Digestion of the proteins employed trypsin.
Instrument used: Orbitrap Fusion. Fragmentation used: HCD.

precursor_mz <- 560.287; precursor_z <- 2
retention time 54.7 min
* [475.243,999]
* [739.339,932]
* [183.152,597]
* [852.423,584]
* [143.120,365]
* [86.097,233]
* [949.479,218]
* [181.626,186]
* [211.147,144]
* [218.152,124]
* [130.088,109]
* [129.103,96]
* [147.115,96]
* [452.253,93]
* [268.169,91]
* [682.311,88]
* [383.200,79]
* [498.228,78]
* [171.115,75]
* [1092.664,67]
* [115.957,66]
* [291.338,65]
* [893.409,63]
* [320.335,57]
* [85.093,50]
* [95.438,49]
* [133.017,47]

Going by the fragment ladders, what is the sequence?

The precursor has m/z 560.287 and charge 2+, which gives a neutral mass of 1118.559 Da.

y ions read from the C-terminal end; the starting point is water plus a proton (19.018):
y1 147.115: +128.097 = K
y2 218.152: +71.037 = A
y4 452.253: +234.101 = a gap consistent with A + Y, or F + S, or H + P
y6 682.311: +230.058 = a mass that would fit D + D
y7 739.339: +57.028 = G
y8 852.423: +113.084 = L/I
y9 949.479: +97.056 = P
Gap between the last y ion and the whole peptide (MH+): 170.09 = a gap consistent with A + V, or G + L/I

b series from the N-terminal end, starting value H+ (1.007):
b2 171.115: +170.108 = a gap consistent with A + V, or G + L/I
b3 268.169: +97.054 = P

What the steps support is [170.108]PLG[230.058][234.101]AK; they leave the rest open. Any L could be I.

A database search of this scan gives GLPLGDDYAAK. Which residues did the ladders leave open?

- GL: calculated 170.106, observed 170.108
- DD: calculated 230.054, observed 230.058
- YA: calculated 234.100, observed 234.101
Total: 1118.561 Da calculated, 1118.559 Da from the precursor.

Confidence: 0.99
Assignments:
86.097 → imm. L/I
129.103 → y1-H2O
130.088 → y1-NH3
143.120 → a2
147.115 → y1
171.115 → b2
183.152 → int LP-CO
211.147 → int LP
218.152 → y2
268.169 → b3
383.200 → int PLGD
452.253 → y4
475.243 → y9 2+
498.228 → int PLGDD
682.311 → y6
739.339 → y7
852.423 → y8
949.479 → y9